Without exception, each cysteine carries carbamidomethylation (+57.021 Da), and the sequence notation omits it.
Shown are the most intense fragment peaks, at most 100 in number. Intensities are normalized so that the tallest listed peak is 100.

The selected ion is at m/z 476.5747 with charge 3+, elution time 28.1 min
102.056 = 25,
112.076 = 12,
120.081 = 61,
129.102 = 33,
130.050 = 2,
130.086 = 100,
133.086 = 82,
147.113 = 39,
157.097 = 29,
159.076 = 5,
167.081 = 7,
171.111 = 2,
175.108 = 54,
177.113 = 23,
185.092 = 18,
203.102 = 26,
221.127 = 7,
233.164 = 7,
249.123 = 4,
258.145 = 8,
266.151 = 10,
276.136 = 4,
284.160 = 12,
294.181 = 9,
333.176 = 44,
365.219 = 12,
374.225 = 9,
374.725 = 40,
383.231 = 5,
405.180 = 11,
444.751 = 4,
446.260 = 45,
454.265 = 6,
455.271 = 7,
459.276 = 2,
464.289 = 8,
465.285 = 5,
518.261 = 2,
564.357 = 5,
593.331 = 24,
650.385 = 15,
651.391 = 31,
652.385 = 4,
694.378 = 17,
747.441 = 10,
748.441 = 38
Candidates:
  M[Oxidation]KEISETFLGEK (0.99)
Mods: oxidation on M1; Monoisotopic mass: 1426.7014 Da; Precursor mass error: +0.6 ppm; Matched intensity: 46%; Backbone bonds with an ion: 8 of 11; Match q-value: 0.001; Order taken from the database: M1-K2, S5-E6, G10-E11
Peaks accounted for: 102.056 (immonium E), 120.081 (immonium F), 129.102 (y1-H2O+), 130.086 (y1-NH3+), 147.113 (y1+), 258.145 (y2-H2O+), 276.136 (b2+), 333.176 (y3+), 405.180 (b3+), 446.260 (y4+), 454.265 (b4-CH4SO+), 518.261 (b4+), 593.331 (y5+), 694.378 (y6+)
Probably co-isolated: TTPSVVAFK [z=2] - 203.102 (b2+), 294.181 (y2+), 365.219 (y3+), 464.289 (y4+), 650.385 (y6+), 747.441 (y7+)

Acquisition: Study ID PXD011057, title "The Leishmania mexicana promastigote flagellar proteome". Sample from Leishmania mexicana MHOM/GT/2001/U1103. Sample details: run type: fraction series; time: promastigote stage; material: deflagellated cell bodies; extract: detergent-soluble (1% octylglucoside supernatant); fraction: gel slice 3. Proteins were proteolysed with trypsin. MS used: Q Exactive.